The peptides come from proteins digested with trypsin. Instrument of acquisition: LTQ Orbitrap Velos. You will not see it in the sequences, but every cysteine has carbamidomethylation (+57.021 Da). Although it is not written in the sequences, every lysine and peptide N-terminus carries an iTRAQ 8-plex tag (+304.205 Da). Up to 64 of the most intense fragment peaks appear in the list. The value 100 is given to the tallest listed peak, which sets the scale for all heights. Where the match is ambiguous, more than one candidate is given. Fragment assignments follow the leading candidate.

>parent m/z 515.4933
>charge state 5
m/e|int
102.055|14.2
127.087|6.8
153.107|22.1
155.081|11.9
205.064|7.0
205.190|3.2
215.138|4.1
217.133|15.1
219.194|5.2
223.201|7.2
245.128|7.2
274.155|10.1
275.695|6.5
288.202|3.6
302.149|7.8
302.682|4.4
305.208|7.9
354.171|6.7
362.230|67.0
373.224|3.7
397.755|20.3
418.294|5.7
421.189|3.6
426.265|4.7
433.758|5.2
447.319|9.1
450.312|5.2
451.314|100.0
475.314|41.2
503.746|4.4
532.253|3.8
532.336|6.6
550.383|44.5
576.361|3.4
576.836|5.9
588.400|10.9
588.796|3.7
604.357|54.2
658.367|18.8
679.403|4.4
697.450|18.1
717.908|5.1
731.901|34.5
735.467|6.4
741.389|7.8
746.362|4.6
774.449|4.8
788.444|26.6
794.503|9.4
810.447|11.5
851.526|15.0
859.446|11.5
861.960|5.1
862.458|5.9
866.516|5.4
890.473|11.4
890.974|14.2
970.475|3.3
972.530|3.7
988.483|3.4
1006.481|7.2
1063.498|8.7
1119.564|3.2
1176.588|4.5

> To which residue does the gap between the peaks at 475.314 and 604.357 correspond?
Observed 129.043, residue mass 129.043, matched to glutamate (E).

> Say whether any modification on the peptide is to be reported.
Yes, report oxidation on M13.

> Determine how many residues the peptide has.
Residues: 18.

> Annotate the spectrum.
451.314,y1+ +K
550.383,y2+ +V
275.695,y2++
697.450,y3+ +F
794.503,y4+ +P
397.755,y4++
851.526,y5+ +G
426.265,y5++
362.230,b1+ +G
475.314,b2+ +L
604.357,b3+ +E
774.449,b5+ +IG
576.836,b9++
658.367,b10++ +Y
731.901,b11++ +F
788.444,b12++ +L
861.960,b13++ +M[+15.9949]
890.473,b14++ +G
447.319,a2+
576.361,a3+
127.087,internal GP-CO
155.081,internal GP
205.064,internal M[+15.9949]G
217.133,internal PF-CO
245.128,internal PF
302.149,internal GPF
102.055,imm E
305.208,intact tag
862.458,b13++ isotope
890.974,b14++ isotope

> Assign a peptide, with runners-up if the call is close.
{"GLEIGLAHGYFLM[+15.9949]GPFVK": "99%"}